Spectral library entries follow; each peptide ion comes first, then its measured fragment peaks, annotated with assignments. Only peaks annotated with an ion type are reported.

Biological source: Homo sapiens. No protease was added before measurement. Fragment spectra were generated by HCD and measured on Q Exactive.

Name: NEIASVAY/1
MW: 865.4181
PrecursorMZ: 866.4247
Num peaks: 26
182.081 29 y1
185.128 37 internal IA
187.108 43 internal SV
216.098 111 a2
240.134 114 internal ASV-H2O
243.134 31 internal EI
244.093 999 b2
253.118 131 y2
254.150 73 internal IAS-H2O
258.145 141 internal ASV
272.160 36 internal IAS
314.171 34 internal EIA
329.181 224 a3
357.176 949 b3
400.219 28 a4
410.204 30 b4-H2O
411.187 97 b4-NH3
428.214 382 b4
487.252 31 a5
497.235 369 b5-H2O
498.217 31 b5-NH3
515.245 133 b5
596.303 215 b6-H2O
614.314 51 b6
667.341 34 b7-H2O
685.350 44 b7
Confidence: high, 99%